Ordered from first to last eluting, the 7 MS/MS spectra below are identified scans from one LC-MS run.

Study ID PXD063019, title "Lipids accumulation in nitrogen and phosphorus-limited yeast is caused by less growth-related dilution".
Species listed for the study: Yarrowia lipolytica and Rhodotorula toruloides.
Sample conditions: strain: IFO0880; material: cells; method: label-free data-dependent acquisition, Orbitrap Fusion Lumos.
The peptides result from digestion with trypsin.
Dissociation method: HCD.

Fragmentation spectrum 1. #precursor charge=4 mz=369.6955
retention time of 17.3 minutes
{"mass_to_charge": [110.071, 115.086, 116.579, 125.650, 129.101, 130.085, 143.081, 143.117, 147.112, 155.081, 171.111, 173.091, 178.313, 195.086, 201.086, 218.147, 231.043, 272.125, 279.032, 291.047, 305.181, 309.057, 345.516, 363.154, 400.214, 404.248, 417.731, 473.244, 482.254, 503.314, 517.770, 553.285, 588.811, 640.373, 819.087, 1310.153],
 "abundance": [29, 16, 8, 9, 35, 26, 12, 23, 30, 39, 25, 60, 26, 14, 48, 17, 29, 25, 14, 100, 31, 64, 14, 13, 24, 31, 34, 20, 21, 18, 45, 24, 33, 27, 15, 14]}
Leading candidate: VAEAAAEGHHVVSAK (confidence 99%)
Precursor mass error: +0.0 ppm
Explained intensity: 65%
Explained peaks: H immonium (110.071), internal AA-28 (115.086), y1-18 (129.101), y1-17 (130.085), internal AA (143.081), a2 (143.117), y1 (147.112), b2 (171.111), internal AE-28 (173.091), internal GH (195.086), internal AE (201.086), y2 (218.147), internal AEA (272.125), y3 (305.181), y10^3 (345.516), y4 (404.248), y8^2 (417.731), y9-18^2 (473.244), y9^2 (482.254), y5 (503.314), y10^2 (517.770), y11^2 (553.285), y12^2 (588.811), y6 (640.373)

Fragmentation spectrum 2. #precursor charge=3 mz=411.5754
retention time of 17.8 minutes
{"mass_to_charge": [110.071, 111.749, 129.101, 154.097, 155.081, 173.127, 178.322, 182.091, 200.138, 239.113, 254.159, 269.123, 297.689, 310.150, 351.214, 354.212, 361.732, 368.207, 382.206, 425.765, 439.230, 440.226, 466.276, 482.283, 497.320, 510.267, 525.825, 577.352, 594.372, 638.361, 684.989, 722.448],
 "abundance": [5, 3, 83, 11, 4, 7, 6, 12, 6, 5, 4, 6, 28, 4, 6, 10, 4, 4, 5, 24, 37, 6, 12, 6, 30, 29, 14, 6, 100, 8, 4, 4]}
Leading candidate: (-17.03)-QASLGAKPPRPK (confidence 90%)
Precursor mass error: +0.5 ppm
Explained intensity: 64%
Explained peaks: y1-18 (129.101), a2 (155.081), internal AK (200.138), internal PR (254.159), y5^2 (297.689), internal PPR (351.214), internal GAKP (354.212), y6^2 (361.732), y8^2 (425.765), y4 (497.320), y10^2 (525.825), y5 (594.372)

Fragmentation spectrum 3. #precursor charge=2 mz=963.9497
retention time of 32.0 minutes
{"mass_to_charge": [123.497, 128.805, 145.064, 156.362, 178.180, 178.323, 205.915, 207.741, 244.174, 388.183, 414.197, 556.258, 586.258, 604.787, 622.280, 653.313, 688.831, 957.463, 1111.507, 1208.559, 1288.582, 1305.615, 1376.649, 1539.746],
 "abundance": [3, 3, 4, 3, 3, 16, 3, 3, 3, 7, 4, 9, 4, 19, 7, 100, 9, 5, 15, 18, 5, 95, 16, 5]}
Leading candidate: STQAYAPPPGPTPSNDGNR (confidence 90%)
Precursor mass error: -1.0 ppm
Explained intensity: 84%
Taxon: Rhodotorula toruloides
Explained peaks: b4 (388.183), y11^2 (556.258), y12^2 (604.787), b6 (622.280), y13^2 (653.313), y14^2 (688.831), y11 (1111.507), y12 (1208.559), y13-17 (1288.582), y13 (1305.615), y14 (1376.649)

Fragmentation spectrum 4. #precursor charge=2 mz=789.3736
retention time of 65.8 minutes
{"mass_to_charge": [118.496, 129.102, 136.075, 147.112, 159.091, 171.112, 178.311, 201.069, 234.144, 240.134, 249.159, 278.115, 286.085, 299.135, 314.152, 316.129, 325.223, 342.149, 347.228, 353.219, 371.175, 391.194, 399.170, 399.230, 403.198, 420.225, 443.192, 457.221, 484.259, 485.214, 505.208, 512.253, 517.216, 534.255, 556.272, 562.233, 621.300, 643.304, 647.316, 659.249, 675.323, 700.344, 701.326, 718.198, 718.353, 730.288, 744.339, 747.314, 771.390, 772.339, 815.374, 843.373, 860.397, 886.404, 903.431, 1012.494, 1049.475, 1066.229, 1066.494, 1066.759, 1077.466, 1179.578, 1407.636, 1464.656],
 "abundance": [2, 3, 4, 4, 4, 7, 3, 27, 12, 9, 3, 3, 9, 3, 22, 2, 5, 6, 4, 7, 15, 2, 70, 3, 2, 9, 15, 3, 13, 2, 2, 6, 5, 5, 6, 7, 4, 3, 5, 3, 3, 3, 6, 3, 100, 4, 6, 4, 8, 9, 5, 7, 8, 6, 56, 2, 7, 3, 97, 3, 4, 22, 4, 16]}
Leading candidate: IGC(+125.05)IYNAPSNWSK (confidence 99%)
Precursor mass error: -1.1 ppm
Explained intensity: 79%
Explained peaks: y1-18 (129.102), Y immonium (136.075), y1 (147.112), W immonium (159.091), b2 (171.112), y2 (234.144), internal YN (278.115), internal GC(+125.05) (286.085), internal PSN (299.135), internal C(+125.05)I-28 (314.152), internal C(+125.05)I (342.149), a3 (371.175), internal IYN (391.194), b3 (399.170), y3-17 (403.198), y3 (420.225), a4 (484.259), internal PSNW (485.214), internal C(+125.05)IY (505.208), b4 (512.253), internal GC(+125.05)IY (562.233), y5 (621.300), b5 (675.323), y6-18 (700.344), y6-17 (701.326), y6 (718.353), b6-17 (772.339), b7-17 (843.373), b7 (860.397), y8-17 (886.404), y8 (903.431), y9-17 (1049.475), y9 (1066.494), y10 (1179.578), y11 (1407.636), y12 (1464.656)

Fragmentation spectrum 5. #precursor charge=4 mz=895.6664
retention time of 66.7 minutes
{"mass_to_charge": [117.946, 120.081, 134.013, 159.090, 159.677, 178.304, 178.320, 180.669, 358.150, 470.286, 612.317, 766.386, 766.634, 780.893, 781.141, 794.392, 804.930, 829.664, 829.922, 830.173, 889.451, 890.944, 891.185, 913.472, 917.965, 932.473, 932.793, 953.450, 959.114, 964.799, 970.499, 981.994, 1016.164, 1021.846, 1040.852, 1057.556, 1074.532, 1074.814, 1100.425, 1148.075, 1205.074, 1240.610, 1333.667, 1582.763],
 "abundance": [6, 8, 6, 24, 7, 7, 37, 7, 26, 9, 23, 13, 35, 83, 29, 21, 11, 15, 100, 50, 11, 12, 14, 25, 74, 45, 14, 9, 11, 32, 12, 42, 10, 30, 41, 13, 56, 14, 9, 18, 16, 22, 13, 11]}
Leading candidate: NGWSAGDPEWANFGQGAPEVSHIDGSSPRPDTIK (confidence 90%)
Precursor mass error: -2.4 ppm
Explained intensity: 37%
Explained peaks: F immonium (120.081), W immonium (159.090), b3 (358.150), y17^3 (612.317), y15^2 (804.930), y25^3 (889.451), y17^2 (917.965), y27^3 (964.799), y19^2 (981.994), y10 (1057.556), y21^2 (1074.532), b10 (1100.425), y22^2 (1148.075), y23^2 (1205.074), y24^2 (1240.610), y25^2 (1333.667)

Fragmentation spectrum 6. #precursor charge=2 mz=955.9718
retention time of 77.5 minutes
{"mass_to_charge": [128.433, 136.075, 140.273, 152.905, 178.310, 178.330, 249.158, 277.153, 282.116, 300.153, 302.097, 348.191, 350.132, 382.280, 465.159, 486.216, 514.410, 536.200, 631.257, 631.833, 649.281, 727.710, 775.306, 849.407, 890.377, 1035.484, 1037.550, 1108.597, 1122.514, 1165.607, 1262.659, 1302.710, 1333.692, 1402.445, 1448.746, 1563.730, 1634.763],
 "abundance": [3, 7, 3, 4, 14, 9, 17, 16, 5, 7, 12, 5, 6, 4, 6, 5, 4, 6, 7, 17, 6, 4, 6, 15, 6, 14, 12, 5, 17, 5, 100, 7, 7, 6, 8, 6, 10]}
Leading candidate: IYADDAPGASDYADILLK (confidence 90%)
Precursor mass error: -1.0 ppm
Explained intensity: 60%
Explained peaks: Y immonium (136.075), a2 (249.158), b2 (277.153), internal ADI (300.153), internal ADD (302.097), b3 (348.191), internal YAD (350.132), internal YADD (465.159), y12^2 (631.833), b6 (649.281), y9 (1037.550), y10 (1108.597), y11 (1165.607), y12 (1262.659), y13 (1333.692), y15 (1563.730)

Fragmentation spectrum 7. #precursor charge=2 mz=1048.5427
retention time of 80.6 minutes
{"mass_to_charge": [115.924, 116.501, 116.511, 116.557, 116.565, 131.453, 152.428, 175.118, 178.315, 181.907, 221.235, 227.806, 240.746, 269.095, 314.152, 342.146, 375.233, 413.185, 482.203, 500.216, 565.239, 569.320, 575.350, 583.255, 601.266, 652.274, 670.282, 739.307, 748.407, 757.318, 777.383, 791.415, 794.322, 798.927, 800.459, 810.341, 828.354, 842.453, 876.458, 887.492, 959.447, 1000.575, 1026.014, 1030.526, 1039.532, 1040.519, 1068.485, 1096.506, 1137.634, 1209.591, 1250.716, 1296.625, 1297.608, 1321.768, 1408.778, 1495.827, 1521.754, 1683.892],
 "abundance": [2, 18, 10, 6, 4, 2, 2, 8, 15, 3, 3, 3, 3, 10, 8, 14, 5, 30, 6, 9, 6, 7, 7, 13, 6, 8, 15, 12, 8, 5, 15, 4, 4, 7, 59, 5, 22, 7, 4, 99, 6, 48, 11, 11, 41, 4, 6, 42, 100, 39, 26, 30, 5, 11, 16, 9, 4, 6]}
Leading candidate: C(+125.05)LASTSSAIHLSPQSLSLR (confidence 99%)
Precursor mass error: -1.1 ppm
Explained intensity: 79%
Explained peaks: y1 (175.118), a2 (314.152), b2 (342.146), y3 (375.233), b3 (413.185), b4-18 (482.203), b4 (500.216), y10^2 (569.320), y5 (575.350), b5-18 (583.255), b5 (601.266), b6-18 (670.282), y14^2 (748.407), b7-18 (757.318), y7 (800.459), b8-18 (828.354), y16^2 (842.453), y8 (887.492), b9 (959.447), y9 (1000.575), parent-18^2 (1039.532), b10 (1096.506), y10 (1137.634), b11 (1209.591), y11 (1250.716), b12 (1296.625), y12 (1321.768), y13 (1408.778), y14 (1495.827), y16 (1683.892)